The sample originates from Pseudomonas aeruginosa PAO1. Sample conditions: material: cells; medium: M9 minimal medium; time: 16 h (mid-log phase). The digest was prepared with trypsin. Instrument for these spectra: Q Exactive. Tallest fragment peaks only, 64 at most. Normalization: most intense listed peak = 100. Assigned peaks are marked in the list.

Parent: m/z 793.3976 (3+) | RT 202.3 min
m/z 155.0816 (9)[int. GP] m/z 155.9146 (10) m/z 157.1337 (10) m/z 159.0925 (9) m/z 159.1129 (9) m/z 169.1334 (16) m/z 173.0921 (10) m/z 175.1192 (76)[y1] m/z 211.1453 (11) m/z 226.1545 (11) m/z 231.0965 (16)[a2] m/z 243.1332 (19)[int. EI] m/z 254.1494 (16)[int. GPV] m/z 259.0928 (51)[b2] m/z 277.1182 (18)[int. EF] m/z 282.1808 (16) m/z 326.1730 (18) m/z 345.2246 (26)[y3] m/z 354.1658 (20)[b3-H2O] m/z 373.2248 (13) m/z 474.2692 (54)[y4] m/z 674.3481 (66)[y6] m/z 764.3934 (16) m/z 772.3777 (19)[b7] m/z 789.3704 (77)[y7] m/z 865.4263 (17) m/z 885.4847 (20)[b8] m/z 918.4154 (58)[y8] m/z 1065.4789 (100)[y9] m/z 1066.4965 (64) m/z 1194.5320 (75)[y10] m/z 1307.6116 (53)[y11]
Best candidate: EEIFGPVLSVIEFEDAEEAVR (confidence 0.99)
Modifications: none; Theoretical neutral mass: 2377.1689 Da; Backbone bonds with an ion: 12 of 20; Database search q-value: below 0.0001; Species: Pseudomonas aeruginosa